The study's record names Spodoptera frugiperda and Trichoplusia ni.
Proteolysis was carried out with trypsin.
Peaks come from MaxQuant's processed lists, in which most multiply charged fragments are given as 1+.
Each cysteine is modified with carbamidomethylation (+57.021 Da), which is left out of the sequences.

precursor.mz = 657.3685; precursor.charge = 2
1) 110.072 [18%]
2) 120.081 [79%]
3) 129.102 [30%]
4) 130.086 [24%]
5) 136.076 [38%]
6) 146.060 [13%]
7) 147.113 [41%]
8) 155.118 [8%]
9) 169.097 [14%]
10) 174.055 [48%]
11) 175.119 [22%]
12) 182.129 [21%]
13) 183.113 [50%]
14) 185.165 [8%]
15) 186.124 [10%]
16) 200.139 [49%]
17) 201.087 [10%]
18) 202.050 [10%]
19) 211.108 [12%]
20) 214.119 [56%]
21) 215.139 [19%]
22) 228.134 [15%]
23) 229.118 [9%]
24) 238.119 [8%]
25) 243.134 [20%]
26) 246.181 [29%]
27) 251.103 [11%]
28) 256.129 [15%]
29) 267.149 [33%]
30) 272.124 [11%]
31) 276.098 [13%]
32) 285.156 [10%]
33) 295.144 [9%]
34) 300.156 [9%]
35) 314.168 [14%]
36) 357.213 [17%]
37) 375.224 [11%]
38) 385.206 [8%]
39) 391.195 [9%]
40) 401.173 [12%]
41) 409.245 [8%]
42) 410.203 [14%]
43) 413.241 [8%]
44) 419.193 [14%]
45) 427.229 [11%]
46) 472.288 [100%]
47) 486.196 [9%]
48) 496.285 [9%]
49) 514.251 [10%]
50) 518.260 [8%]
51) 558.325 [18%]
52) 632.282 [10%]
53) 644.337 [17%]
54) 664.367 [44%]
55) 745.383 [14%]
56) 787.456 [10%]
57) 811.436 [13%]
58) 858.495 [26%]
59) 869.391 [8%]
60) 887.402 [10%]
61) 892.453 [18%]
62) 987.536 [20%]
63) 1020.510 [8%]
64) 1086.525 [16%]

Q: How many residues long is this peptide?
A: Length: 13 residues.

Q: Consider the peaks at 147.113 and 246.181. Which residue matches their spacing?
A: The two peaks differ by 99.068; this matches valine (V), residue mass 99.068.

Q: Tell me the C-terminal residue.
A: Lysine, symbol K.

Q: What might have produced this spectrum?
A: GGVLEAEAIVEVK (99%)

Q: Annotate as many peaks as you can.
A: 129.102 [y1-H2O]; 130.086 [y1-NH3]; 147.113 [y1]; 186.124 [a3]; 214.119 [b3]; 246.181 [y2]; 357.213 [y3-H2O]; 375.224 [y3]; 787.456 [y7]; 858.495 [y8]; 987.536 [y9]

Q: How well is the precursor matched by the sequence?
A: The calculated m/z comes out at 657.3692, for an error of -1.1 ppm.

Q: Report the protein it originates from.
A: Acetyl-CoA carboxylase isoform X1 (LOC118280471, A0A9R0E1S2, Spodoptera frugiperda), residues 2135 to 2147.

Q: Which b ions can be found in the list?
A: b3.

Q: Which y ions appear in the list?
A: y1, y2, y3, y7, y8 and y9.